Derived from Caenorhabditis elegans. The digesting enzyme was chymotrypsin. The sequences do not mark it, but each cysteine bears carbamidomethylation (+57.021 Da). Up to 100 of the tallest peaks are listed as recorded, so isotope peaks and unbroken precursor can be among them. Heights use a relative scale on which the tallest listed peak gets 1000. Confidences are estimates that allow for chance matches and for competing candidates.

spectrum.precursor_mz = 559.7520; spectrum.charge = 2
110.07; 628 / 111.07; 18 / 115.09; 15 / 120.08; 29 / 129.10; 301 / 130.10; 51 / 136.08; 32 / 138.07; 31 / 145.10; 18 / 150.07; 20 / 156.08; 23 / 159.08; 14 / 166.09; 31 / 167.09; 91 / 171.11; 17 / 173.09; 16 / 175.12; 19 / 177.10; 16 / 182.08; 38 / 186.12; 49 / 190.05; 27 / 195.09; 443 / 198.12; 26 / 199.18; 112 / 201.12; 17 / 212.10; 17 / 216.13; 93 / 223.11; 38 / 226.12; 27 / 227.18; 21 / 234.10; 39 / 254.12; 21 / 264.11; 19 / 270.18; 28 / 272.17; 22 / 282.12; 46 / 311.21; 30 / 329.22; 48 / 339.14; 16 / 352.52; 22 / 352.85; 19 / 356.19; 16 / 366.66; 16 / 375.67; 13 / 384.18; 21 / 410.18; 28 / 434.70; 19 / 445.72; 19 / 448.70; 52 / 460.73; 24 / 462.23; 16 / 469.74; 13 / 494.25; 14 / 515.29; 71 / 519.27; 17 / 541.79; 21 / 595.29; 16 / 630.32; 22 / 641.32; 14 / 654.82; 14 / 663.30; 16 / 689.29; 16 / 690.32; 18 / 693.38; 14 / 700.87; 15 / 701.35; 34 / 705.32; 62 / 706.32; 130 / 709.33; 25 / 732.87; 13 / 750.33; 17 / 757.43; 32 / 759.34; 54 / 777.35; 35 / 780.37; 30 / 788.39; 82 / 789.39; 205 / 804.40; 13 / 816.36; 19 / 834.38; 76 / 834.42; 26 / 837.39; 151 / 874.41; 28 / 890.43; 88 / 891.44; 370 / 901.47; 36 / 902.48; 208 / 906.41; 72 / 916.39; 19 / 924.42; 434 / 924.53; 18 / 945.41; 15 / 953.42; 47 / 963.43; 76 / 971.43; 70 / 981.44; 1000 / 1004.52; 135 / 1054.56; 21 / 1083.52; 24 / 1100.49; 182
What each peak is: y(1) at 166.09, y(2) at 223.11, y(5) at 595.29, y(6) at 709.33, y(7) at 780.37, y(8) at 837.39, y(9) at 924.42, y(10) at 981.44, b(2) at 195.09, b(3) at 282.12, b(4) at 339.14, b(5) at 410.18, b(8)²⁺ at 384.18, b(9)²⁺ at 448.70, b(10) at 953.42, y(9)-H2O at 906.41, y(10)-H2O at 963.43, b(3)-H2O at 264.11, b(7)-NH3 at 663.30, b(8)-NH3 at 750.33, b(8)-NH3²⁺ at 375.67, a(2) at 167.09, a(3) at 254.12, imm(H) at 110.07, imm(F) at 120.08, imm(H) isotope at 111.07
Peptide matches:
1) HGSGANRSEGF (99%)
Calculated mass: 1117.4901 Da; Precursor error: -0.6 ppm; Intensity explained: 49%; Bond coverage: 9 of 10; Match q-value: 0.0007; Source protein: phytanoyl-CoA dioxygenase (phyh-1, O62514); Residues: 247-257; Organism: Caenorhabditis elegans; Residues the ladder does not order: R7-S8